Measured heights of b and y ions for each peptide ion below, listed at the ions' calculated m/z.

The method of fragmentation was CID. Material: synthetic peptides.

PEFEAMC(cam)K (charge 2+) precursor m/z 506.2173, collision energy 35
227.103:30 = b2; 307.143:10 = y2; 374.171:8 = b3
438.184:8 = y3; 457.691:3 = y7(2+); 574.251:4 = b5
638.264:17 = y5; 705.291:5 = b6; 785.332:100 = y6
865.322:3 = b7; 914.375:16 = y7

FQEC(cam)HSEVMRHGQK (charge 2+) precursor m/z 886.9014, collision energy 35
276.134:5 = b2; 332.193:12 = y3; 405.177:9 = b3
469.252:22 = y4; 565.208:11 = b4; 604.801:3 = y10(2+)
625.353:22 = y5; 684.817:12 = y11(2+); 702.266:6 = b5
721.309:6 = b11(2+); 749.338:47 = y12(2+); 756.393:47 = y6
789.298:25 = b6; 813.367:3 = y13(2+); 813.849:100 = b13(2+)
855.462:47 = y7; 918.341:16 = b7; 984.504:22 = y8
1017.409:41 = b8; 1071.536:39 = y9; 1148.450:34 = b9
1208.595:17 = y10; 1304.551:33 = b10; 1368.626:11 = y11
1441.610:23 = b11; 1497.669:12 = y12

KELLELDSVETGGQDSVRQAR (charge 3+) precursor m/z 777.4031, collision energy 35
258.145:3 = b2; 358.712:10 = y6(2+); 371.229:5 = b3
374.215:2 = y3; 484.313:4 = b4; 508.765:1 = y9(2+)
537.276:3 = y10(2+); 578.808:2 = b10(2+); 587.800:20 = y11(2+)
613.356:6 = b5; 652.321:10 = y12(2+); 701.855:5 = y13(2+)
716.416:10 = y6; 726.440:6 = b6; 745.371:42 = y14(2+)
750.383:2 = b14(2+); 802.885:24 = y15(2+); 841.467:8 = b7
859.427:36 = y16(2+); 923.948:43 = y17(2+); 928.499:2 = b8
978.997:1 = b18(2+); 980.490:65 = y18(2+); 1027.567:4 = b9
1037.032:100 = y19(2+); 1043.027:1 = b19(2+); 1078.545:4 = b20(2+)
1101.553:100 = y20(2+); 1156.610:4 = b10; 1614.786:2 = b15

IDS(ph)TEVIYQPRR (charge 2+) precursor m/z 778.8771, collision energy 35
331.220:3 = y2; 396.117:1 = b3; 416.743:6 = y6(2+)
428.273:35 = y3; 466.277:22 = y7(2+); 497.164:4 = b4
530.799:23 = y8(2+); 556.331:23 = y4; 581.322:86 = y9(2+)
626.207:3 = b5; 664.822:100 = y10(2+); 719.395:43 = y5
722.335:11 = y11(2+); 725.275:5 = b6; 832.479:34 = y6
838.359:5 = b7; 931.547:7 = y7; 1001.423:4 = b8
1129.481:7 = b9; 1382.635:4 = b11

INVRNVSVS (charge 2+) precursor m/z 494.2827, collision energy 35
205.118:14 = y2; 228.134:9 = b2; 242.156:2 = b4(2+)
292.150:8 = y3; 299.177:4 = b5(2+); 327.203:8 = b3
348.711:4 = b6(2+); 391.219:5 = y4; 392.227:19 = b7(2+)
437.741:8 = y8(2+); 441.761:100 = b8(2+); 483.304:8 = b4
505.262:1 = y5; 597.347:5 = b5; 661.363:18 = y6
696.415:43 = b6; 760.431:15 = y7; 783.447:59 = b7
874.474:5 = y8; 882.516:18 = b8

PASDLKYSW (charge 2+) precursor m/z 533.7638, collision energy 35
169.097:20 = b2; 205.097:43 = y1; 256.129:13 = b3
292.129:27 = y2; 306.671:27 = b6(2+); 371.156:37 = b4
388.203:3 = b7(2+); 431.719:23 = b8(2+); 449.719:7 = y7(2+)
455.193:17 = y3; 484.240:27 = b5; 485.237:7 = y8(2+)
583.287:23 = y4; 612.335:20 = b6; 696.372:43 = y5
775.398:23 = b7; 811.398:20 = y6; 862.430:47 = b8
898.430:100 = y7; 969.468:27 = y8

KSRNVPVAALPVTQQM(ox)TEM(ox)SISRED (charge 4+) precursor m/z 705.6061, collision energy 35
263.087:3 = y2; 293.177:1 = b5(2+); 391.238:2 = b7(2+)
419.188:12 = y3; 426.756:3 = b8(2+); 427.190:5 = y7(2+)
445.270:3 = b13(3+); 462.275:6 = b9(2+); 487.956:5 = b14(3+)
491.711:1 = y8(2+); 506.221:34 = y4; 518.817:34 = b10(2+)
530.642:9 = b15(3+); 542.235:5 = y9(2+); 567.343:2 = b11(2+)
579.654:25 = b16(3+); 585.347:4 = b5; 613.337:8 = b17(3+)
615.753:3 = y10(2+); 616.877:13 = b12(2+); 619.305:7 = y5
667.401:35 = b13(2+); 679.782:10 = y11(2+); 682.399:2 = b6
731.430:15 = b14(2+); 734.373:8 = b20(3+); 743.811:3 = y12(2+)
772.068:38 = b21(3+); 781.468:1 = b7; 794.335:2 = y13(2+)
795.460:13 = b15(2+); 801.079:20 = b22(3+); 843.869:10 = y14(2+)
852.505:1 = b8; 853.372:100 = y7; 868.977:7 = b16(2+)
892.396:14 = y15(2+); 896.127:5 = b24(3+); 897.774:5 = y24(3+)
919.501:5 = b17(2+); 923.542:2 = b9; 982.415:5 = y8
984.456:6 = y17(2+); 1036.626:4 = b10; 1057.540:3 = b19(2+)
1083.462:7 = y9; 1101.056:5 = b20(2+); 1157.598:1 = b21(2+)
1230.498:2 = y10

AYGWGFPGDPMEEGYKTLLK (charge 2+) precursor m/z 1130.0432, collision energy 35
474.329:5 = y4; 478.208:2 = b4; 535.230:5 = b5
602.424:2 = y5; 654.847:6 = y11(2+); 682.298:21 = b6
779.351:2 = b7; 789.398:12 = y14(2+); 822.508:5 = y7
836.373:1 = b8; 862.932:7 = y15(2+); 891.443:9 = y16(2+)
943.906:2 = b17(2+); 951.400:26 = b9; 984.482:6 = y17(2+)
1000.448:3 = b18(2+); 1012.993:14 = y18(2+); 1048.452:3 = b10
1056.990:6 = b19(2+); 1080.594:4 = y9; 1094.525:3 = y19(2+)
1179.493:1 = b11; 1308.535:100 = b12; 1423.714:5 = y12
1437.578:2 = b13; 1480.735:4 = y13; 1577.788:68 = y14
1657.663:1 = b15; 1724.856:3 = y15; 1781.878:5 = y16
1785.758:2 = b16

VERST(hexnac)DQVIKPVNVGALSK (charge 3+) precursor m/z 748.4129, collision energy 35
234.145:3 = y2; 347.229:2 = y3; 418.266:1 = y4
442.764:6 = y9(2+); 475.287:4 = y5; 506.811:13 = y10(2+)
563.353:1 = y11(2+); 574.356:3 = y6; 676.917:16 = y13(2+)
688.399:13 = y7; 728.886:2 = b11(2+); 734.430:2 = y14(2+)
787.467:3 = y8; 835.441:1 = b13(2+); 884.520:100 = y9
886.494:13 = y15(2+); 891.405:26 = b6; 913.486:2 = b15(2+)
930.010:2 = y16(2+); 949.005:4 = b16(2+); 1005.547:3 = b17(2+)
1012.615:30 = y10; 1019.464:6 = b7; 1118.532:16 = b8
1125.699:8 = y11; 1224.767:1 = y12; 1231.616:27 = b9
1352.826:3 = y13; 1359.711:4 = b10

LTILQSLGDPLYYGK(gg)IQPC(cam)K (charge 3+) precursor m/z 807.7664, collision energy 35
266.631:1 = y4(2+); 307.143:3 = y2; 328.223:10 = b3
404.196:42 = y3; 441.307:15 = b4; 444.242:1 = y6(2+)
472.753:5 = y7(2+); 532.255:12 = y4; 554.284:17 = y8(2+)
569.366:13 = b5; 635.816:14 = y9(2+); 645.339:11 = y5
656.398:8 = b6; 692.358:4 = y10(2+); 740.884:63 = y11(2+)
769.482:18 = b7; 798.398:15 = y12(2+); 826.503:93 = b8
883.451:43 = y14(2+); 887.477:4 = y6; 888.980:3 = b15(2+)
926.967:100 = y15(2+); 941.530:12 = b9; 944.498:22 = y7
945.522:11 = b16(2+); 990.996:58 = y16(2+); 1009.552:13 = b17(2+)
1038.583:8 = b10; 1047.538:51 = y17(2+); 1104.080:20 = y18(2+)
1107.562:19 = y8; 1138.093:1 = b19(2+); 1151.667:6 = b11
1154.604:5 = y19(2+); 1270.625:8 = y9; 1314.730:4 = b12
1477.794:1 = b13; 1480.762:6 = y11

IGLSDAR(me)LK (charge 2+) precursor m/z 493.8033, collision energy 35
147.113:1 = y1; 171.113:7 = b2; 251.179:10 = y4(2+)
260.197:3 = y2; 284.197:6 = b3; 308.692:2 = y5(2+)
352.208:15 = y6(2+); 364.208:1 = b7(2+); 371.229:8 = b4
408.751:59 = y7(2+); 420.751:2 = b8(2+); 430.314:7 = y3
437.261:100 = y8(2+); 486.256:17 = b5; 501.351:29 = y4
557.293:2 = b6; 616.378:29 = y5; 703.410:62 = y6
727.410:7 = b7; 816.494:11 = y7; 840.494:22 = b8
873.515:17 = y8

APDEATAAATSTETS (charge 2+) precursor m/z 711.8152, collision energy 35
207.098:3 = y2; 284.124:1 = b3; 336.140:3 = y3
413.167:8 = b4; 437.188:7 = y4; 484.204:12 = b5
524.220:40 = y5; 585.251:16 = b6; 625.268:92 = y6
656.289:38 = b7; 696.305:75 = y7; 727.326:42 = b8
767.342:34 = y8; 798.363:100 = b9; 838.379:21 = y9
899.411:45 = b10; 939.427:15 = y10; 986.443:11 = b11
1010.464:5 = y11; 1087.490:8 = b12; 1216.533:30 = b13